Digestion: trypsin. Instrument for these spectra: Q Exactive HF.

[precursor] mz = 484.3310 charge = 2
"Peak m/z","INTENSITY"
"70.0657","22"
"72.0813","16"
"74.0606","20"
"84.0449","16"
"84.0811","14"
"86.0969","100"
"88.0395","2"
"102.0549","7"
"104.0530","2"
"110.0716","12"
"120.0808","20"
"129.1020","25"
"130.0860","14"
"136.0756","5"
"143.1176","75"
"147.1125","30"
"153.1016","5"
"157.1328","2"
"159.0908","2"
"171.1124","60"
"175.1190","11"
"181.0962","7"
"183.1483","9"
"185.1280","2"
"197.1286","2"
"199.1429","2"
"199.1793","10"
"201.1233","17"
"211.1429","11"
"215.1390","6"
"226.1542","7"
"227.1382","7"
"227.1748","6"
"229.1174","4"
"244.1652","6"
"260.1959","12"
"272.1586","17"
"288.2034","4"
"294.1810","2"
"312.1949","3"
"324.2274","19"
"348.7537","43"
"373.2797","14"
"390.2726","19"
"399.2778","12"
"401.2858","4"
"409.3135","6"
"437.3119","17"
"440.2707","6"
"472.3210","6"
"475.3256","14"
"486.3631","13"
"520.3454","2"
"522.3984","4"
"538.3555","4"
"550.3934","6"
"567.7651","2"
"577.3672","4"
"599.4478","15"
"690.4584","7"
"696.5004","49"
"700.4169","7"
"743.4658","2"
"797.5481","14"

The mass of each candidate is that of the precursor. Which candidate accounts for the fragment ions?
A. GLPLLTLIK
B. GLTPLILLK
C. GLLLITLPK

GLTPLILLK, listed as B. Per candidate, the matched b and y ions number 6 for A, 11 for B and 5 for C.

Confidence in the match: high, 99%
Explained peaks: immonium P (70.0657), immonium T (74.0606), immonium K-NH3 (84.0811), immonium L/I (86.0969), y1-H2O (129.1020), y1-NH3 (130.0860), a2 (143.1176), y1 (147.1125), b2-H2O (153.1016), b2 (171.1124), internal PL-CO (183.1483), internal LT-H2O (197.1286), internal LI-CO (199.1793), internal PL (211.1429), internal LT (215.1390), internal LI (227.1748), a3 (244.1652), y2 (260.1959), b3 (272.1586), internal PLI (324.2274), y6++ (348.7537), y3 (373.2797), y7-H2O++ (390.2726), y7++ (399.2778), internal PLIL (437.3119), p-H2O++ (475.3256), y4 (486.3631), internal PLILL (550.3934), b6-H2O (577.3672), y5 (599.4478), b7-H2O (690.4584), y6 (696.5004), y7 (797.5481)